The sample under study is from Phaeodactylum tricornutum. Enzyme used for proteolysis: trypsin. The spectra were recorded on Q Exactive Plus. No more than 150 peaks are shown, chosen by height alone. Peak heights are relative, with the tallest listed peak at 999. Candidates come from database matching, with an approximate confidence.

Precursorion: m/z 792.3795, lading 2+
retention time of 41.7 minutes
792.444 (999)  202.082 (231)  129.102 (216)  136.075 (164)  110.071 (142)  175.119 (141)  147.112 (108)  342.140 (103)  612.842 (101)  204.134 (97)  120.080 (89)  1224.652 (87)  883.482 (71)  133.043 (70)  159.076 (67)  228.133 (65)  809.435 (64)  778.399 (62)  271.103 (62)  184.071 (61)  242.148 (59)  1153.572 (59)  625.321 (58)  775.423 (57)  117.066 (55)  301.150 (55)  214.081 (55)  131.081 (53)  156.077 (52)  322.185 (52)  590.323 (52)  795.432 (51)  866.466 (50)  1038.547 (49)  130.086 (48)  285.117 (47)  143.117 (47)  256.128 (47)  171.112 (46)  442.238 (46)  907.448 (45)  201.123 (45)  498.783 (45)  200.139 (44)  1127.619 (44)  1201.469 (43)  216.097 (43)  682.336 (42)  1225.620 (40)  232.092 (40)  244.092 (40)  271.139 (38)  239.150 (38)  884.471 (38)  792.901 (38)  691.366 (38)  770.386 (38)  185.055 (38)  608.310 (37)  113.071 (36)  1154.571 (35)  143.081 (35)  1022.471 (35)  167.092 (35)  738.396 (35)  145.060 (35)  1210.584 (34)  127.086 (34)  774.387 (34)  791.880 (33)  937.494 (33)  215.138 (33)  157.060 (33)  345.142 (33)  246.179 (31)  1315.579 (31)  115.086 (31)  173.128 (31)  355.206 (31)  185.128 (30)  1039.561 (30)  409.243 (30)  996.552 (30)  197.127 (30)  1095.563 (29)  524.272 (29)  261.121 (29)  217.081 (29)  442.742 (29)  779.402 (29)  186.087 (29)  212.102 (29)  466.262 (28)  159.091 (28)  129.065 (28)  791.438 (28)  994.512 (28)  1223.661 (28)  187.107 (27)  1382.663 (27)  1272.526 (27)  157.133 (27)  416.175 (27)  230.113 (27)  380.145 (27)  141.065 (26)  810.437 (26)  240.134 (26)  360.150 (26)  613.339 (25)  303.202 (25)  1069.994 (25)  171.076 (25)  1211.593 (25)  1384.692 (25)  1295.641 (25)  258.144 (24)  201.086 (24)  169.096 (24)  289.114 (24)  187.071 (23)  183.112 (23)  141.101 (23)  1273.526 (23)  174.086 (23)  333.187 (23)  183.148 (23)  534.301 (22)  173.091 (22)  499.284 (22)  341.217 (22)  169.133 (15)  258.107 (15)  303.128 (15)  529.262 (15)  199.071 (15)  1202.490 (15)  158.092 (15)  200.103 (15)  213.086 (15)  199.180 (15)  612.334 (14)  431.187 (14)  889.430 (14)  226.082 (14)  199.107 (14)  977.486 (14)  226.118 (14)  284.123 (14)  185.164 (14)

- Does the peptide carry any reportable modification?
  Yes, namely carbamidomethylation on the N-terminus.

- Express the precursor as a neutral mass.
  1582.744 Da, obtained as 2 × (m/z − 1.00728).

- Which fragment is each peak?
  y(1) +K (147.112), y(2) +V (246.179), y(3) +Y (409.243), y(4) +D (524.272), y(5) +T (625.321), y(6) +L (738.396), y(7) +A (809.435), y(8) +Q (937.494), y(9) +T (1038.547), y(10) +D (1153.572), y(12) +AA (1295.641), y(13) +S (1382.663), b(1) +[Carbamidomethyl]-S (145.060), b(2) +G (202.082), b(3) +S (289.114), b(4) +A (360.150), b(5) +A (431.187), y(1)-H2O (129.102), y(1)-NH3 (130.086), b(2)-H2O (184.071), b(3)-H2O (271.103), b(4)-H2O (342.140), a(1) (117.066), a(2) (174.086), a(3) (261.121), internal SAA-H2O (212.102), internal GSA (216.097), internal SAA (230.113), internal AAD (258.107), internal TQA (301.150), internal DTQ (345.142), internal TDY (380.145), internal ADTQ (416.175), Imm-Y (136.075), y(7) 13C (810.437), y(10) 13C (1154.571)

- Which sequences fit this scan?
  [Carbamidomethyl]-SGSAADTQALTDYVK [probable]

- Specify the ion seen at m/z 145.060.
  What appears at m/z 145.060 is b(1), namely the first residue (S), charge 1+.

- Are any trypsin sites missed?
  None were missed.